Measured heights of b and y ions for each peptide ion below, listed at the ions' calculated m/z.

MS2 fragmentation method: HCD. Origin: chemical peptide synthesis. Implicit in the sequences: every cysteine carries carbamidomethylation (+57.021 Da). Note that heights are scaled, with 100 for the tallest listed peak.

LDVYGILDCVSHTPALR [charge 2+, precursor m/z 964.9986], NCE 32
175.119 (100) y1
229.118 (33) b2
288.203 (13) y2
328.187 (39) b3
456.293 (96) y4
548.271 (46) b5
557.341 (45) y5
634.824 (21) y11++
661.356 (22) b6
694.399 (26) y6
719.877 (24) y13++
781.432 (56) y7
801.409 (34) y14++
850.943 (33) y15++
880.500 (25) y8
889.467 (13) b8
908.457 (14) y16++
1040.531 (51) y9
1155.557 (98) y10
1268.642 (93) y11
1381.726 (16) y12
1438.747 (47) y13
1473.704 (13) b13
1601.810 (23) y14

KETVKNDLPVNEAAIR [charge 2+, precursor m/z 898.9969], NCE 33
175.119 (20) y1
258.145 (16) b2
288.203 (4) y2
359.193 (9) b3
359.240 (7) y3
430.277 (23) y4
458.261 (17) b4
559.320 (4) y5
586.356 (19) b5
670.370 (13) y12++
673.363 (5) y6
700.399 (4) b6
770.428 (13) y14++
772.431 (6) y7
815.426 (14) b7
834.949 (9) y15++
869.484 (100) y8
928.510 (11) b8
982.568 (49) y9
1097.595 (26) y10
1211.638 (49) y11
1339.733 (24) y12
1438.801 (4) y13

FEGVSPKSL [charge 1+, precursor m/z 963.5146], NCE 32
219.134 (2) y2
277.118 (14) b2
334.140 (21) b3
347.229 (21) y3
433.208 (4) b4
444.282 (100) y4
520.240 (7) b5
531.314 (40) y5
617.293 (3) b6
630.382 (1) y6
687.404 (16) y7
745.388 (5) b7
816.446 (4) y8
832.420 (15) b8

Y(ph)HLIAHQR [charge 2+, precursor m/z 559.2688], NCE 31
175.119 (15) y1
303.178 (12) y2
381.096 (100) b2
437.754 (34) y7++
440.236 (19) y3
472.213 (5) b7++
494.180 (43) b3
511.274 (63) y4
607.264 (22) b4
624.358 (69) y5
678.301 (10) b5
737.442 (81) y6
815.360 (6) b6
943.419 (6) b7

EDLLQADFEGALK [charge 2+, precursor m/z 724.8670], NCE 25
147.113 (7) y1
245.077 (43) b2
260.197 (9) y2
331.234 (3) y3
358.161 (92) b3
388.255 (13) y4
471.245 (22) b4
489.748 (8) y9++
517.298 (8) y5
546.290 (12) y10++
599.304 (12) b5
602.832 (7) y11++
664.366 (15) y6
670.341 (5) b6
779.393 (39) y7
785.368 (2) b7
850.430 (100) y8
978.489 (92) y9
1091.573 (30) y10
1189.537 (1) b11
1204.657 (3) y11

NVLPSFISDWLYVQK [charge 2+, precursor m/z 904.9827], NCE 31
147.113 (4) y1
214.119 (100) b2
275.171 (8) y2
327.203 (40) b3
374.240 (13) y3
537.303 (19) y4
650.387 (9) y5
741.885 (15) y12++
798.427 (8) y13++
836.466 (14) y6
951.493 (7) y7
1038.526 (26) y8
1151.609 (12) y9
1298.678 (7) y10
1385.710 (7) y11
1482.763 (45) y12
1595.847 (3) y13

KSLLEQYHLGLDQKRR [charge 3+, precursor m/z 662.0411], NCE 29
175.119 (25) y1
216.134 (6) b2
294.190 (16) y4++
329.218 (3) b3
442.302 (6) b4
493.299 (6) y8++
500.267 (3) b8++
561.828 (9) y9++
587.374 (9) y4
643.360 (12) y10++
699.375 (6) b12++
707.389 (19) y11++
763.404 (9) b13++
771.910 (47) y12++
828.452 (44) y13++
884.995 (44) y14++
928.510 (100) y15++

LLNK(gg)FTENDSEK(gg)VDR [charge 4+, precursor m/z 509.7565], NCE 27
175.119 (38) y1
227.175 (66) b2
290.146 (62) y2
292.182 (10) b4++
316.180 (25) y4++
341.218 (14) b3
380.701 (7) y5++
389.214 (100) y3
416.240 (10) b6++
424.217 (40) y6++
436.201 (6) y10+++
480.761 (5) b7++
481.731 (25) y7++
538.752 (57) y8++
565.936 (42) y12+++
583.356 (22) b4
603.273 (43) y9++
603.950 (87) y13+++
631.352 (61) y4
641.645 (52) y14+++
653.797 (100) y10++
727.331 (61) y11++
730.425 (16) b5
760.395 (37) y5
847.427 (56) y6
848.400 (35) y12++
905.422 (13) y13++
962.454 (33) y7
1076.497 (33) y8
1205.539 (9) y9

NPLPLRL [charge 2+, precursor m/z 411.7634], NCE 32
132.102 (2) y1
212.103 (5) b2
249.674 (8) y4++
288.203 (3) y2
325.187 (6) b3
401.287 (4) y3
498.340 (100) y4
611.424 (12) y5
708.477 (3) y6

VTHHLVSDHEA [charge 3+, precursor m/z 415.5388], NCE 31
201.123 (33) b2
219.098 (8) y2
238.124 (6) b4++
294.666 (18) b5++
329.146 (3) y6++
338.182 (34) b3
344.200 (4) b6++
356.156 (65) y3
387.716 (7) b7++
445.230 (24) b8++
454.217 (82) y8++
471.183 (15) y4
475.241 (58) b4
522.747 (65) y9++
558.215 (100) y5
573.270 (84) y10++
588.325 (45) b5
657.284 (64) y6
687.394 (8) b6
770.368 (55) y7
889.453 (29) b8
907.427 (78) y8

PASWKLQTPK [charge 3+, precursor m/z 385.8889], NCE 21
147.113 (7) y1
169.097 (19) b2
244.166 (13) y2
256.129 (6) b3
285.655 (6) b5++
293.682 (9) y5++
342.197 (8) b6++
345.213 (9) y3
357.729 (4) y6++
406.227 (2) b7++
442.208 (4) b4
450.769 (12) y7++
456.751 (7) b8++
473.272 (15) y4
494.285 (81) y8++
505.277 (6) b9++
529.803 (100) y9++
570.303 (6) b5
586.356 (28) y5
714.451 (11) y6
900.530 (1) y7
912.494 (2) b8

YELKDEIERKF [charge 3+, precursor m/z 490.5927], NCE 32
166.086 (9) y1
225.645 (6) y3++
290.166 (2) y4++
293.113 (42) b2
294.181 (5) y2
346.708 (11) y5++
389.685 (1) b6++
406.197 (3) b3
411.229 (5) y6++
450.282 (15) y3
468.743 (11) y7++
532.790 (73) y8++
534.292 (1) b4
579.325 (57) y4
588.798 (1) b9++
589.332 (100) y9++
649.319 (7) b5
652.846 (5) b10++
653.854 (63) y10++
692.409 (27) y5
778.362 (12) b6
821.452 (28) y6
936.479 (85) y7
1064.573 (12) y8